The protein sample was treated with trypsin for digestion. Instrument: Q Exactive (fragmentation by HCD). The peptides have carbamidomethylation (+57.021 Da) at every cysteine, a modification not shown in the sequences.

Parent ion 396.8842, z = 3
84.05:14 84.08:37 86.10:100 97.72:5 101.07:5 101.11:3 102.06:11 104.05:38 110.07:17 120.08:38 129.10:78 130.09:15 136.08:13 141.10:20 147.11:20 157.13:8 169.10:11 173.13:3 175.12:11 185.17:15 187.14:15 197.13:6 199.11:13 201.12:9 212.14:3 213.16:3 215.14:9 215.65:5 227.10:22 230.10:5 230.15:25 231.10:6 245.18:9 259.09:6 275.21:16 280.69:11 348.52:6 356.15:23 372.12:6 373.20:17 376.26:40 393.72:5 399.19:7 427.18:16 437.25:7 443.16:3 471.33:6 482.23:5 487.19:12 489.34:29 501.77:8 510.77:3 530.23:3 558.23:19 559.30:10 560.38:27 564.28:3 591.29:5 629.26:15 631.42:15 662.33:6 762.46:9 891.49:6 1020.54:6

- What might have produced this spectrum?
  APEEMAALTKK (0.99)

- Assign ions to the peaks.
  {"imm L/I": 86.10, "y1-H2O": 129.10, "y3": 376.26, "imm M": 104.05, "imm K-NH3": 84.08, "y4": 489.34, "y5": 560.38, "int TK": 230.15, "int PEE": 356.15, "int PE": 227.10, "y1": 147.11, "a2": 141.10, "b5": 558.23, "y10^3": 373.20, "b4": 427.18, "y2": 275.21, "y6": 631.42, "b6": 629.26, "int LT-CO": 187.14, "y1-NH3": 130.09, "imm E-H2O": 84.05, "int PE-CO": 199.11, "int PEEM": 487.19, "imm E": 102.06, "y5^2": 280.69, "b2": 169.10, "y10^2": 559.30, "y4^2": 245.18, "y7": 762.46, "int LT": 215.14, "y9-H2O^2": 501.77, "a4": 399.19, "y8-H2O^2": 437.25, "y4-H2O": 471.33, "int EE": 259.09, "int LT-H2O": 197.13, "int EE-CO": 231.10, "y9": 1020.54, "int TK-H2O": 212.14, "a5": 530.23, "imm K": 101.11, "y9^2": 510.77}